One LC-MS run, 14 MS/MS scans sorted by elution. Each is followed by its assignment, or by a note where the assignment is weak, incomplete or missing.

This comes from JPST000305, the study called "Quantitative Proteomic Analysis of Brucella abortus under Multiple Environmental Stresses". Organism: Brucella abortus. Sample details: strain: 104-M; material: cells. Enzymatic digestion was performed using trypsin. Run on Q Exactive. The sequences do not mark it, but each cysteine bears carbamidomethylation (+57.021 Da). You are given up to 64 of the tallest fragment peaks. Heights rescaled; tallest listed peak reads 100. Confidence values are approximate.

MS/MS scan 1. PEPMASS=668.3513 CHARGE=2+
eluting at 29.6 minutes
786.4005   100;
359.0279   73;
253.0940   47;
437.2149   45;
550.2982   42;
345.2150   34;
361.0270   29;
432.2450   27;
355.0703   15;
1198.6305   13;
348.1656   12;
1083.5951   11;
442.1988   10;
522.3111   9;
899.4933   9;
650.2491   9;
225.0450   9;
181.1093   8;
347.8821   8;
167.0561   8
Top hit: HDLAIPQESPTK
Assignment confidence: near certain
Modifications: none; Theoretical neutral mass: 1334.6830 Da; Residues the ladder does not order: L3-A4, P6-E8, P10-K12
Marked peaks: y3 345.2150; y4 432.2450; y7 786.4005; y8 899.4933; y10 1083.5951; y11 1198.6305; b2 253.0940; b4 437.2149; b5 550.2982; b3-H2O 348.1656

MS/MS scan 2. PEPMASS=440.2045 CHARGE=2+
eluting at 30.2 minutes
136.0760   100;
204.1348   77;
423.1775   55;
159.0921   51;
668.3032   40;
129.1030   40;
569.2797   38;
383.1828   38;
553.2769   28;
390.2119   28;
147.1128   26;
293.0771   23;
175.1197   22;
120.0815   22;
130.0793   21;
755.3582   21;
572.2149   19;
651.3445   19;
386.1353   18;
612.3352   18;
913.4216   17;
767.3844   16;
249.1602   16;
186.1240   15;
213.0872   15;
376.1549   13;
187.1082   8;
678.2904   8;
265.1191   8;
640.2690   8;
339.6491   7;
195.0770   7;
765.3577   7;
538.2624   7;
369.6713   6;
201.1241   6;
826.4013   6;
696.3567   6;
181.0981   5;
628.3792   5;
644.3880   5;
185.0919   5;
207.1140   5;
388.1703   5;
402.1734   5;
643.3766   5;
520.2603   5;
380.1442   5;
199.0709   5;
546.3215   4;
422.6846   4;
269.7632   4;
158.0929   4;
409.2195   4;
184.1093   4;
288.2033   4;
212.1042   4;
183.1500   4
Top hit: NPDYWGK
Assignment confidence: near certain
Modifications: none; Theoretical neutral mass: 878.3923 Da; Residues the ladder does not order: none
Marked peaks: y1 147.1128; y2 204.1348; y3 390.2119; y4 553.2769; y5 668.3032; y6 765.3577; y6 2+ 383.1828; b2 212.1042; y1-H2O 129.1030; y2-H2O 186.1240; y2-NH3 187.1082; b2-NH3 195.0770; a2 184.1093; int PD-CO 185.0919; int PD 213.0872; imm Y 136.0760; imm W 159.0921

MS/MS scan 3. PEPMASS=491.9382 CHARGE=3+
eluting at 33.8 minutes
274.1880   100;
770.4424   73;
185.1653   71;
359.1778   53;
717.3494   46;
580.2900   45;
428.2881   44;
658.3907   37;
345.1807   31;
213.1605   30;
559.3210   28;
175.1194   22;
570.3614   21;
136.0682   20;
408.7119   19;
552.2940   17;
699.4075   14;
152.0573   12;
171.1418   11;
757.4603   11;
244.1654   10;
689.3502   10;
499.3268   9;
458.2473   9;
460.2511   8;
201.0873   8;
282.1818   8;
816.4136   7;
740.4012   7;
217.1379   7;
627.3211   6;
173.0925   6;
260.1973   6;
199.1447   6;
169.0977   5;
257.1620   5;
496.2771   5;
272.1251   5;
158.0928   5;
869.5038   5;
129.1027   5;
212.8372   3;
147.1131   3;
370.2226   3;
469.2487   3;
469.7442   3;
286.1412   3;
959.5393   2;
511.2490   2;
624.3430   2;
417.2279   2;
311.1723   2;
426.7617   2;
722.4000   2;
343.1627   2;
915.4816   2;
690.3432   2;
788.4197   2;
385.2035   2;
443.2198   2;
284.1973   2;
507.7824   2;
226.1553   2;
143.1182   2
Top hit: RPYYHVVVADVR
Assignment confidence: near certain
Modifications: none; Theoretical neutral mass: 1472.7888 Da; Residues the ladder does not order: R1-Y3, A9-D10
Marked peaks: y1 175.1194; y2 274.1880; y4 460.2511; y5 559.3210; y6 658.3907; y7 757.4603; b3 417.2279; b4 580.2900; b5 717.3494; b5 2+ 359.1778; b6 816.4136; b6 2+ 408.7119; b7 915.4816; b7 2+ 458.2473; b8 2+ 507.7824; y1-NH3 158.0928; y2-NH3 257.1620; a4 552.2940; a5 689.3502; a6 788.4197; int VV 199.1447; int VAD 286.1412
Another precursor seems to contribute: LVAEAAPALK [z=2] - y1 147.1131; b2 213.1605; y2 260.1973; b3 284.1973; y4 428.2881; y5 499.3268; y6 570.3614; y7 699.4075; y8 770.4424

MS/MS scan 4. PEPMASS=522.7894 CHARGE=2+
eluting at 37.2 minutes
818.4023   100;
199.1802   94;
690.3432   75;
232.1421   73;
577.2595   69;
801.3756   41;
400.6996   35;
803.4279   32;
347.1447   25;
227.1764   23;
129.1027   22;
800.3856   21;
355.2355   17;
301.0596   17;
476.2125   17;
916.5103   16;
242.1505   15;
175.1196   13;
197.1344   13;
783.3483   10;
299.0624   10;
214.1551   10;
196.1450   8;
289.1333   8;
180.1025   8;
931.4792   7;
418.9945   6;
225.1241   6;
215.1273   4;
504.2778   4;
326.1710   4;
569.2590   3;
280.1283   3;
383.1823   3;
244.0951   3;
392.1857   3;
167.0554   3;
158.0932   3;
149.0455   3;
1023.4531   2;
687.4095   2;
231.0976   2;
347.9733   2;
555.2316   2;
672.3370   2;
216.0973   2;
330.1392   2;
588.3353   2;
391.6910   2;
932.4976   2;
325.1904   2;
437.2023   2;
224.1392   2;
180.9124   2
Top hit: LIQLTEDGR
Assignment confidence: near certain
Modifications: none; Theoretical neutral mass: 1043.5611 Da; Residues the ladder does not order: E6-D7
Marked peaks: y1 175.1196; y2 232.1421; y4 476.2125; y5 577.2595; y5 2+ 289.1333; y6 690.3432; y7 818.4023; y8 931.4792; b2 227.1764; b3 355.2355; y1-NH3 158.0932; y3-NH3 330.1392; y5-H2O 2+ 280.1283; y6-H2O 672.3370; y7-H2O 800.3856; y7-NH3 801.3756; y7-H2O 2+ 400.6996; a2 199.1802; int IQ-CO 214.1551; int TE 231.0976; int IQ 242.1505

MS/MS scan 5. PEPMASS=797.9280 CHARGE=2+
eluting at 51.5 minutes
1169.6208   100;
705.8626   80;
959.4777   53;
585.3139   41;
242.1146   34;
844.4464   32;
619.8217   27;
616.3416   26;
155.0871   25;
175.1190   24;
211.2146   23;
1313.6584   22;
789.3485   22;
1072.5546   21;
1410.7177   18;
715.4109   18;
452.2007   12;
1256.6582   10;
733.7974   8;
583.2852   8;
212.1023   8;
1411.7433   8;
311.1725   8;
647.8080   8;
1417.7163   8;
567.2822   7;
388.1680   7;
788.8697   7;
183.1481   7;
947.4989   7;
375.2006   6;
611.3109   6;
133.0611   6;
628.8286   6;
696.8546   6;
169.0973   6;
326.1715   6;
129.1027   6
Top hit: LAPGSPIDEVQLAER
Assignment confidence: near certain
Modifications: none; Theoretical neutral mass: 1593.8362 Da; Residues the ladder does not order: L1-A2, Q11-L12, A13-E14
Marked peaks: y1 175.1190; y3 375.2006; y5 616.3416; y6 715.4109; y7 844.4464; y8 959.4777; y9 1072.5546; y10 1169.6208; y10 2+ 585.3139; y11 1256.6582; y11 2+ 628.8286; y12 1313.6584; y13 1410.7177; y13 2+ 705.8626; y11-H2O 2+ 619.8217; y13-H2O 2+ 696.8546; int AP 169.0973; int PGS 242.1146; int PID 326.1715

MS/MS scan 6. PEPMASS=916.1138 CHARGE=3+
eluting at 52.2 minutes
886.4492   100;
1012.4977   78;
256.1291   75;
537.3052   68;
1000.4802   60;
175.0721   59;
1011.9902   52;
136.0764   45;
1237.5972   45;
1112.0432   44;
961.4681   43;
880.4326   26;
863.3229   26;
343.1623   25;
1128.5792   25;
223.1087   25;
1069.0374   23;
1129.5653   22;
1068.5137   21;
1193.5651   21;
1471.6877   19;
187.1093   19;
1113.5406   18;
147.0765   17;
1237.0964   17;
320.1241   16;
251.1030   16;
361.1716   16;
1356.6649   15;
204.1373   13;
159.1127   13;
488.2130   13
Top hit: SSVSYSLTYSSIDDIKNPHDGLYGK
Assignment confidence: near certain
Modifications: none; Theoretical neutral mass: 2745.3134 Da; Residues the ladder does not order: Y9-D13, D14-I15, P18-D20, G21-Y23, G24-K25
Marked peaks: y2 204.1373; y5 537.3052; y8 886.4492; y9 1000.4802; y10 1128.5792; y12 1356.6649; y17 2+ 961.4681; y18 2+ 1011.9902; y19 2+ 1068.5137; y20 2+ 1112.0432; y21 2+ 1193.5651; y22 2+ 1237.0964; b2 175.0721; b4 361.1716; y2-NH3 187.1093; b3-H2O 256.1291; b4-H2O 343.1623; a2 147.0765; int SY-CO 223.1087; int SY 251.1030; imm Y 136.0764; y18 2+ isotope 1012.4977; y22 2+ isotope 1237.5972

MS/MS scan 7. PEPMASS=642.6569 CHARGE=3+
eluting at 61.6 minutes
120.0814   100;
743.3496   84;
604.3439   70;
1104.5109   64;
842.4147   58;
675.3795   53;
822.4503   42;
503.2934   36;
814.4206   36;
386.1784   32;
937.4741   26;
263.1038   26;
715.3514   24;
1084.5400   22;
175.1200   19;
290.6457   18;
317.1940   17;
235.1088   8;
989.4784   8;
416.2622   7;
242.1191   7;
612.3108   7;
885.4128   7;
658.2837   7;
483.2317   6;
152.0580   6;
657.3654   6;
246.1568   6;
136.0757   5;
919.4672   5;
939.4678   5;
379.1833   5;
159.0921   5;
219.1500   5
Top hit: RDNPPYVFDFATSVAAR
Assignment confidence: near certain
Modifications: none; Theoretical neutral mass: 1924.9432 Da; Residues the ladder does not order: R1-N3
Marked peaks: y1 175.1200; y2 246.1568; y3 317.1940; y4 416.2622; y5 503.2934; y6 604.3439; y7 675.3795; y8 822.4503; y9 937.4741; y10 1084.5400; b3 386.1784; b4 483.2317; b4 2+ 242.1191; b5 2+ 290.6457; b6 743.3496; b7 842.4147; b8 989.4784; b9 1104.5109; y7-H2O 657.3654; y9-H2O 919.4672; a6 715.3514; a7 814.4206; int FD-CO 235.1088; int FD 263.1038; imm F 120.0814; imm Y 136.0757

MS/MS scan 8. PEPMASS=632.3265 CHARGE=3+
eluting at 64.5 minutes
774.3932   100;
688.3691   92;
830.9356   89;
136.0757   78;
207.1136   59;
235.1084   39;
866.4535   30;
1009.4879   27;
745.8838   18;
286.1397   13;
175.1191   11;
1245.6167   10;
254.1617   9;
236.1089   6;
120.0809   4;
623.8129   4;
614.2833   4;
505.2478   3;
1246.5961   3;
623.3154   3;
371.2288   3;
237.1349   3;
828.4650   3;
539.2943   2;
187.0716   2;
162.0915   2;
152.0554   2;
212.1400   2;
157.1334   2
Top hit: YAIGDIPRPPYWSGFR
Assignment confidence: very likely
Modifications: none; Theoretical neutral mass: 1893.9526 Da; Residues the ladder does not order: I6-R8, P9-F15
Marked peaks: y1 175.1191; y8 1009.4879; y8 2+ 505.2478; y11 2+ 688.3691; y12 2+ 745.8838; y13 2+ 774.3932; y14 2+ 830.9356; y15 2+ 866.4535; b2 235.1084; y10-NH3 1245.6167; y10-NH3 2+ 623.3154; a2 207.1136; int PR 254.1617; int IGD 286.1397; imm F 120.0809; imm Y 136.0757; b2 isotope 236.1089; y10-NH3 2+ isotope 623.8129

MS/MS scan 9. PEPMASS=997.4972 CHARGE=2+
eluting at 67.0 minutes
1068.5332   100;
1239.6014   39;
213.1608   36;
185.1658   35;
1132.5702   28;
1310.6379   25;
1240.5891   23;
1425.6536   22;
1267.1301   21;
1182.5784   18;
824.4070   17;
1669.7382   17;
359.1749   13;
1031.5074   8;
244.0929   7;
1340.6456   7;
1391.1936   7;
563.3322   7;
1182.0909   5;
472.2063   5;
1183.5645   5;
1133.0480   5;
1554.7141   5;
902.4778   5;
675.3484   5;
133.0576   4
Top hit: VILDQDAGNPFCTGFALR
Assignment confidence: very likely
Modifications: only the fixed ones; Theoretical neutral mass: 1992.9727 Da; Residues the ladder does not order: V1-I2, L3-Q5, P10-F11, C12-T13, G14-R18
Marked peaks: y5 563.3322; y7 824.4070; y9 1068.5332; y10 1182.5784; y11 1239.6014; y12 1310.6379; y13 1425.6536; b2 213.1608; a2 185.1658; int DQ 244.0929; int NPF 359.1749; int LDQD 472.2063

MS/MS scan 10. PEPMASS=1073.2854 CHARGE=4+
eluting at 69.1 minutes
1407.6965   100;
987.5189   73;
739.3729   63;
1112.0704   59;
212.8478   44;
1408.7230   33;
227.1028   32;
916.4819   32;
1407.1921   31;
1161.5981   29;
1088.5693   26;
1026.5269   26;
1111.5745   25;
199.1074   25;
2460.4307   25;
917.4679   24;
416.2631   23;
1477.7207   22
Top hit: IMQLVRPDEVYNLGAQSHVAVSFEEPEYTANSDALGALR
Assignment confidence: toss-up
Marked peaks: y4 416.2631; y9 916.4819; y10 987.5189; y11 1088.5693; y14 1477.7207; y14 2+ 739.3729; b18 2+ 1026.5269; b20 2+ 1111.5745; b25 2+ 1407.1921; y27-H2O 2+ 1407.6965; int EP-CO 199.1074; int EP 227.1028; b20 2+ isotope 1112.0704

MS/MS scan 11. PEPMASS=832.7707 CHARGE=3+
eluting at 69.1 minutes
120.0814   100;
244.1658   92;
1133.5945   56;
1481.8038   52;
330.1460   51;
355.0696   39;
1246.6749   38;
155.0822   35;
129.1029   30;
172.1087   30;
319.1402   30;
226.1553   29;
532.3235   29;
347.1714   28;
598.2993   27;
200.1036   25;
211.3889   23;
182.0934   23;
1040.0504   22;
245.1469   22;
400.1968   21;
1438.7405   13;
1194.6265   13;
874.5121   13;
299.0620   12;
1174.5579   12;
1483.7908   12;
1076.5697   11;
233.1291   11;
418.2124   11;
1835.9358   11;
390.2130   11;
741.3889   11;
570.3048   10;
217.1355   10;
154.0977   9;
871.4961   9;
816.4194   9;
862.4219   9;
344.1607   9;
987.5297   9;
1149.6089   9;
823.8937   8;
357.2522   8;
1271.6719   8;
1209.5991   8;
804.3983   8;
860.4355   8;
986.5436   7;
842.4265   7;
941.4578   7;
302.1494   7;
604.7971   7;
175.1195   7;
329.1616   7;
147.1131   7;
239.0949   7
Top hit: QAFAPYTVHPLGEVDWSLQIPK
Assignment confidence: very likely
Modifications: none; Theoretical neutral mass: 2495.2849 Da; Residues the ladder does not order: Q1-A2, P5-H9, P10-L11, G12-V14, W16-Q19
Marked peaks: y1 147.1131; y2 244.1658; y3 357.2522; y7 871.4961; y8 986.5436; y11 1271.6719; y13 1481.8038; y13 2+ 741.3889; y18 2+ 1040.0504; b2 200.1036; b3 347.1714; b4 418.2124; y1-H2O 129.1029; y2-H2O 226.1553; b2-H2O 182.0934; b3-H2O 329.1616; b3-NH3 330.1460; b4-H2O 400.1968; b8-H2O 860.4355; b11-NH3 2+ 604.7971; b15-H2O 2+ 804.3983; b17-NH3 2+ 941.4578; a2 172.1087; a4 390.2130; int PYTVH 598.2993; imm F 120.0814

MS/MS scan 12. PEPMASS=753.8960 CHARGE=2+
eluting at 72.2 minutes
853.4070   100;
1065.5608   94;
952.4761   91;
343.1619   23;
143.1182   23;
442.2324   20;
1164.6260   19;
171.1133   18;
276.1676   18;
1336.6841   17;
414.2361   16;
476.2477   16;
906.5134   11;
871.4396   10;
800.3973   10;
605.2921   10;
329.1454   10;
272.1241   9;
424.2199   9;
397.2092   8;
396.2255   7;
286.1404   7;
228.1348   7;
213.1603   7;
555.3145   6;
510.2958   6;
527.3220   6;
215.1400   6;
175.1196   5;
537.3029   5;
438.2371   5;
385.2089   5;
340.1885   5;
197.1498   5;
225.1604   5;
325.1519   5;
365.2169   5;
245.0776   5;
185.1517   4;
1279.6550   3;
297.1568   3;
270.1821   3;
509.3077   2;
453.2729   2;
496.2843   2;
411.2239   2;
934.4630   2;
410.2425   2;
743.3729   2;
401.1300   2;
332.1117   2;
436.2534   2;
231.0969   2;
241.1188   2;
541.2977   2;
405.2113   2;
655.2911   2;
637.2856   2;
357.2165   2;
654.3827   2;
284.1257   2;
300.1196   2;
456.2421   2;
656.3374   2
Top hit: GLGDVLVTFEAETR
Assignment confidence: near certain
Modifications: none; Theoretical neutral mass: 1505.7726 Da; Residues the ladder does not order: G1-L2, T8-F9
Marked peaks: y1 175.1196; y2 276.1676; y3 405.2113; y4 476.2477; y5 605.2921; y7 853.4070; y8 952.4761; y9 1065.5608; y10 1164.6260; y11 1279.6550; y12 1336.6841; b2 171.1133; b3 228.1348; b4 343.1619; b5 442.2324; b6 555.3145; b7 654.3827; y8-H2O 934.4630; b4-H2O 325.1519; b5-H2O 424.2199; b6-H2O 537.3029; a2 143.1182; a5 414.2361; a6 527.3220; int VL 213.1603; int ET 231.0969; int GDV 272.1241; int LGD 286.1404; int LGDV 385.2089
Another precursor seems to contribute: EIEDSVLSVTESVAGSGYAFAK [z=3] - y3 365.2169; y4 436.2534; y6 656.3374; y7 743.3729; y8 800.3973

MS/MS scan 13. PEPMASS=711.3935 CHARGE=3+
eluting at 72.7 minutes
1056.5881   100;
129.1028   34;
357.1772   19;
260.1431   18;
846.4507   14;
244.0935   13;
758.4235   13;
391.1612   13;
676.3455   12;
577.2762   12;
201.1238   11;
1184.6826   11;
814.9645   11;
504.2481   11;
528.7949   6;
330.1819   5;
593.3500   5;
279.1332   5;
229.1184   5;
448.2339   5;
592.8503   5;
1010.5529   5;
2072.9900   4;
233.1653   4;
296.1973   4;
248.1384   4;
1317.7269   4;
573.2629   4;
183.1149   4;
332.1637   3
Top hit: IDQFISIMKPLGLVEICR
Assignment confidence: near certain
Modifications: only the fixed ones; Theoretical neutral mass: 2131.1534 Da; Residues the ladder does not order: I1-D2, S6-M8, P10-L11, G12-L13, I16-R18
Marked peaks: y3 448.2339; y4 577.2762; y5 676.3455; y7 846.4507; y9 1056.5881; y9 2+ 528.7949; y10 1184.6826; y10 2+ 592.8503; y13 2+ 758.4235; y14 2+ 814.9645; b2 229.1184; b3 357.1772; b4 504.2481; a2 201.1238; int DQ 244.0935; int MK 260.1431; int SIM 332.1637; int DQF 391.1612; y10 2+ isotope 593.3500

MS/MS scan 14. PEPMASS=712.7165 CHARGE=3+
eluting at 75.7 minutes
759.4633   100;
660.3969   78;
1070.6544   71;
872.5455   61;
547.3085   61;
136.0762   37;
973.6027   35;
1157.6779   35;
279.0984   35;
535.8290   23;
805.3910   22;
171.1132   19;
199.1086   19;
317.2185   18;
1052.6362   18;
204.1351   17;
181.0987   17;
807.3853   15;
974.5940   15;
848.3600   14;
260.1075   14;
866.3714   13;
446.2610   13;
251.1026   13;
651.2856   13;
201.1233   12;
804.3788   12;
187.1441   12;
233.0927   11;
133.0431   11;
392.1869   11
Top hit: YDICVNTLSPTIVLTELGK
Assignment confidence: near certain
Modifications: only the fixed ones; Theoretical neutral mass: 2135.1184 Da; Residues the ladder does not order: Y1-D2, C4-V5, N6-T7, G18-K19
Marked peaks: y2 204.1351; y3 317.2185; y4 446.2610; y5 547.3085; y6 660.3969; y7 759.4633; y8 872.5455; y9 973.6027; y10 1070.6544; y10 2+ 535.8290; y11 1157.6779; b2 279.0984; b3 392.1869; b5 651.2856; b7 866.3714; y10-H2O 1052.6362; b7-H2O 848.3600; a2 251.1026; int LG 171.1132; int PT-H2O 181.0987; int PT 199.1086; int LS 201.1233; int CV 260.1075; imm C(cam) 133.0431; imm Y 136.0762